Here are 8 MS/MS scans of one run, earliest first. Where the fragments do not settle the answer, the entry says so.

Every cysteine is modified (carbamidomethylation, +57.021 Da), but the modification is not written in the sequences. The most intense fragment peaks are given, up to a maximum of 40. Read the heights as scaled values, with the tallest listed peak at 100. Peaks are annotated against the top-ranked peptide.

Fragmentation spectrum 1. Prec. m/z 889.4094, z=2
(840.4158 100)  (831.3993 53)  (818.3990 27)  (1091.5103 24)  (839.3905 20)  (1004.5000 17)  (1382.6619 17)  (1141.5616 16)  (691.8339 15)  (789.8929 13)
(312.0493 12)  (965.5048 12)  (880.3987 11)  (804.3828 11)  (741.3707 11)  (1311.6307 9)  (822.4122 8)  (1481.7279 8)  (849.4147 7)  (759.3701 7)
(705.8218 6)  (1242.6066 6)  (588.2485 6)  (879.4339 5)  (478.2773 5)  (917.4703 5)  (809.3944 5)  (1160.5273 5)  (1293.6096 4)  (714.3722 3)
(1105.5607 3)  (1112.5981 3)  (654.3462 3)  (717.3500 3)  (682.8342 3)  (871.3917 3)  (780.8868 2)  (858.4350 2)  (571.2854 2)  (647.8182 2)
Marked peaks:
mz,ion
717.35,y7
804.38,y8 +S
917.47,y9 +I
1004.50,y10 +S
1141.56,y11 +H
571.29,y11++
1242.61,y12 +T
1311.63,y13-H3PO4
1382.66,y14-H3PO4
691.83,y14-H3PO4++
1481.73,y15-H3PO4
741.37,y15-H3PO4++
789.89,y16-H3PO4++
840.42,prec-H3PO4++
880.40,prec-H2O++
Proposed sequence: TPVAS[Phospho]THSISSAATPDR
Confidence: strong
Mass error: -0.1 ppm
Matched intensity: 51%
Organism: Homo sapiens

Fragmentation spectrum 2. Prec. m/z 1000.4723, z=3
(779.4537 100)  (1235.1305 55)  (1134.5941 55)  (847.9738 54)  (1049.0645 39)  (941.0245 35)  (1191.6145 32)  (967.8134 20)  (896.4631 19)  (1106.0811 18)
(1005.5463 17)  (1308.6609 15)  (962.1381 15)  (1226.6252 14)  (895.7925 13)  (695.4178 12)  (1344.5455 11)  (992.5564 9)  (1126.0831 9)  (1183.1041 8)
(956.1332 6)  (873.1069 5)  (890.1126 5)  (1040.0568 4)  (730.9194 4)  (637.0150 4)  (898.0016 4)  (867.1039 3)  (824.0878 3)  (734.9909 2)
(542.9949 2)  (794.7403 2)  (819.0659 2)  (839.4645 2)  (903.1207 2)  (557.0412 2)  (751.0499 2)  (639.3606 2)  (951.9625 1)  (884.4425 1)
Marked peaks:
mz,ion
695.42,y6
992.56,y9 +PAE
730.92,y13++
847.97,y15++ +HP
941.02,y17++ +SV
1005.55,y18++ +E
1049.06,y19++ +S
1106.08,y20++ +N
1134.59,y21++ +G
1191.61,y22++ +N
1235.13,y23++ +S
1308.66,y24++ +F
839.46,y15-NH3++
1040.06,y19-H2O++
1126.08,y21-NH3++
1183.10,y22-NH3++
1226.63,y23-NH3++
1344.55,b13-H3PO4
967.81,prec-H3PO4+++
Proposed sequence: S[Phospho]ESFSNGNSESVHPALQRPAEPQVPVR
Confidence: moderate
Next best: SES[Phospho]FSNGNSESVHPALQRPAEPQVPVR [very weak]
Same sequence; the site is what is uncertain.
Organism: Homo sapiens

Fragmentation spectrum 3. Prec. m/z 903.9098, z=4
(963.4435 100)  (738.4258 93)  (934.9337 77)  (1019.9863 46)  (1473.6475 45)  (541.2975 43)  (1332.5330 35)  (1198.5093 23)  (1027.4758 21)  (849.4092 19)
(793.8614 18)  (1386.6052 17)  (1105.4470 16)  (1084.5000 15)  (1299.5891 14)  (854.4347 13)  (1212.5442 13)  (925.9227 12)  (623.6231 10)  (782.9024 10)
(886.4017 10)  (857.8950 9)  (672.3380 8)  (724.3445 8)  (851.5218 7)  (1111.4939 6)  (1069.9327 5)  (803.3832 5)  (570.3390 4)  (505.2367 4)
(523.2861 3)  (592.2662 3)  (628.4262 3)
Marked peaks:
mz,ion
505.24,y4
849.41,y7 +SEK
1111.49,y9 +FD
1212.54,y10 +T
1299.59,y11 +S
1386.61,y12 +S
1473.65,y13 +S
793.86,y14++ +L
857.90,y15++ +Q
886.40,y16++ +G
934.93,y17++ +P
623.62,y17+++
963.44,y18++ +G
1019.99,y19++ +I
1084.50,y20++ +E
1332.53,b11
925.92,y17-H2O++
Proposed sequence: KISENS[Phospho]YSLDDLEIGPGQLSSSTFDSEKNESR
Confidence: very weak
Next best: KISENSY[Phospho]SLDDLEIGPGQLSSSTFDSEKNESR [very weak]; KIS[Phospho]ENSYSLDDLEIGPGQLSSSTFDSEKNESR [very weak]; KISENSYS[Phospho]LDDLEIGPGQLSSSTFDSEKNESR [very weak]
Same sequence; the site is what is uncertain.
Organism: Homo sapiens

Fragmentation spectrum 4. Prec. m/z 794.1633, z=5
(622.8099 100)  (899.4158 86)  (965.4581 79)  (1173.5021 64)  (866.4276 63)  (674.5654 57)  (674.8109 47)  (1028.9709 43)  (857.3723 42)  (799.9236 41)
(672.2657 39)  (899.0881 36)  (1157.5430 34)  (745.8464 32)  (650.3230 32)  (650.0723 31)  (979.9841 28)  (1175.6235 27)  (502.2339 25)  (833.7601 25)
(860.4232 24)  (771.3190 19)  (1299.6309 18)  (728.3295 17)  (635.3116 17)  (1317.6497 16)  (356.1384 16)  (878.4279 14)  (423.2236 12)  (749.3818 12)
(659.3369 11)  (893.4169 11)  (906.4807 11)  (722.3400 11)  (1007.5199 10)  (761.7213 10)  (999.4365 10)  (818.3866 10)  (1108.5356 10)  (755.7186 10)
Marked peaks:
mz,ion
906.48,y8
1007.52,y9 +T
1317.65,y11 +YF
659.34,y11++
799.92,y14++ +PAL
899.09,y23+++
502.23,b5
728.33,b7 +PE
857.37,b8 +E
1173.50,b11 +MGQ
1299.63,y11-H2O
650.32,y11-H2O++
423.22,int. PPLD
672.27,int. PEEMGQ
899.42,y23+++ iso1
Proposed sequence: MELGAPEEMGQVPPLDS[Phospho]RPSS[Phospho]PALYFTHDASLVHK
Confidence: weak
Next best: MELGAPEEMGQVPPLDSRPS[Phospho]S[Phospho]PALYFTHDASLVHK [very weak]; MELGAPEEMGQVPPLDS[Phospho]RPS[Phospho]SPALYFTHDASLVHK [very weak]
Same sequence; the site is what is uncertain.
Organism: Homo sapiens

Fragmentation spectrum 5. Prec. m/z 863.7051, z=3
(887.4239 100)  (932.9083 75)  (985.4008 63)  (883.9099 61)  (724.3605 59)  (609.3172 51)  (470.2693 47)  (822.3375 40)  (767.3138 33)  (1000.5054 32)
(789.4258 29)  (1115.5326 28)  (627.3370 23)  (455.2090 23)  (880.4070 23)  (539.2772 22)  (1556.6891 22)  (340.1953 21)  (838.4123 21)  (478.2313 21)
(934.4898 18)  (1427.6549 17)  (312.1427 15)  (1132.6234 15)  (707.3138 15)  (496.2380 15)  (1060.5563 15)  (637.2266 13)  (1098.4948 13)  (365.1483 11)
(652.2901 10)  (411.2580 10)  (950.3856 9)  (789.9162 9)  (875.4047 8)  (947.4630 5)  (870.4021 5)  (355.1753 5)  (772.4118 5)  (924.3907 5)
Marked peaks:
mz,ion
470.27,y4
822.34,y7 +NAS[Phospho]
985.40,y8 +Y
1098.49,y9 +L
627.34,b6
539.28,y5-H3PO4
724.36,y7-H3PO4
887.42,y8-H3PO4
1000.51,y9-H3PO4
1115.53,y10-H3PO4
932.91,y16-H3PO4++
496.24,b5-H2O
609.32,b6-H2O
Proposed sequence: LSEPSLPIEDS[Phospho]QDLYNAS[Phospho]PEPK
Confidence: strong
Mass error: -1.4 ppm
Matched intensity: 56%
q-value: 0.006
Organism: Homo sapiens

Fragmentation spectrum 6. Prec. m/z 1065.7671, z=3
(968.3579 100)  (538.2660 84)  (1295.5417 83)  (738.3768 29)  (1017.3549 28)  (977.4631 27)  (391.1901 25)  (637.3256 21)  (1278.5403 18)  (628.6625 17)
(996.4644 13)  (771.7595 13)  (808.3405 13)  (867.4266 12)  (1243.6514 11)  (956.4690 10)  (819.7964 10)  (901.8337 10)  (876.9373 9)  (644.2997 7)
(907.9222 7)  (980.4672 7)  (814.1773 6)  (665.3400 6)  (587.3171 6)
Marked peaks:
mz,ion
391.19,y3 +ESR
538.27,y4 +F
637.33,y5 +V
738.38,y6 +T
867.43,y7 +E
996.46,y8 +E
977.46,b9
1295.54,y11-H3PO4
Proposed sequence: YGLLANTEDPTEM[Oxidation]AS[Phospho]LDS[Phospho]DEETVFESR
Confidence: weak
Next best: YGLLANTEDPT[Phospho]EM[Oxidation]ASLDS[Phospho]DEETVFESR [weak]
Same sequence; the site is what is uncertain.
Organism: Homo sapiens

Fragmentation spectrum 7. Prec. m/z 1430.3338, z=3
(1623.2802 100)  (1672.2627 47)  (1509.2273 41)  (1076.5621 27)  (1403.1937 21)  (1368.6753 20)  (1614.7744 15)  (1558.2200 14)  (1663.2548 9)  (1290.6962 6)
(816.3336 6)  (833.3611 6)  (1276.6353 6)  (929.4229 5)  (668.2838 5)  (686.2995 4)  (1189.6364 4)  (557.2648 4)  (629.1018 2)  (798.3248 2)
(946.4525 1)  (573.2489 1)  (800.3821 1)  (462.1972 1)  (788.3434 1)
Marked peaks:
mz,ion
1076.56,y9
1189.64,y10 +L
1290.70,y11 +T
1276.64,y23++
1368.68,y25++ +PS
1558.22,y28++ +PDS[Phospho]
1672.26,y30++ +PM
557.26,b5
686.30,b6 +E
833.36,b7 +F
946.45,b8 +I
1403.19,y26-H3PO4++
1509.23,y28-H3PO4++
1623.28,y30-H3PO4++
1663.25,y30-H2O++
668.28,b6-H2O
816.33,b7-NH3
929.42,b8-NH3
462.20,int. NAEF
Proposed sequence: ELENAEFIPMPDS[Phospho]PSPLSAAFSESEKDTLPYEELQGLK
Confidence: moderate
Next best: ELENAEFIPMPDSPS[Phospho]PLSAAFSESEKDTLPYEELQGLK [very weak]
Same sequence; the site is what is uncertain.
Organism: Homo sapiens

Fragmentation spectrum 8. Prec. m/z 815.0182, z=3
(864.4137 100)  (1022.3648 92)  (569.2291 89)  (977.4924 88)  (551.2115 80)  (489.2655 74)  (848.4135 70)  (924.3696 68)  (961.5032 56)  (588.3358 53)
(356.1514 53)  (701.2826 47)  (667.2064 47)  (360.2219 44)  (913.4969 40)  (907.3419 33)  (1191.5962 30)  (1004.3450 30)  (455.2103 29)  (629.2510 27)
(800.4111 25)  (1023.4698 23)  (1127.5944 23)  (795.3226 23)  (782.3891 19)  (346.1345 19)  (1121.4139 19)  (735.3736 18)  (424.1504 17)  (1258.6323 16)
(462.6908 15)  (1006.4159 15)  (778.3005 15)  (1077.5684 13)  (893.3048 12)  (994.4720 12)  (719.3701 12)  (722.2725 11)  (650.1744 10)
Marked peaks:
mz,ion
360.22,y3 +NVK
489.27,y4 +E
588.34,y5 +V
735.37,y6 +M[Oxidation]
864.41,y7 +E
977.49,y8 +L
1191.60,y10 +DV
667.21,b5
893.30,b7 +PE
1022.36,b8 +E
1121.41,b9 +V
800.41,y7-CH4SO
913.50,y8-CH4SO
1127.59,y10-CH4SO
1258.63,y11-CH4SO
569.23,b5-H3PO4
650.17,b5-NH3
795.32,b7-H3PO4
924.37,b8-H3PO4
1004.35,b8-H2O
455.21,int. PEEV
701.28,int. PEEVMD
Proposed sequence: QQDS[Phospho]QPEEVMDVLEM[Oxidation]VENVK
Confidence: very strong
Mass error: -0.2 ppm
Matched intensity: 67%
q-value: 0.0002
Organism: Homo sapiens

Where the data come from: The sample was taken from Homo sapiens. Recorded for this sample: strain: P31/FUJ; material: acute myeloid leukaemia cell line cells; health: acute myeloid leukaemia; treatment: cytarabine; dose: 2 µM; time: 24 h; extract: phosphopeptide enrichment (TiO2). The digesting enzyme was trypsin. Instrument for these spectra: Q Exactive.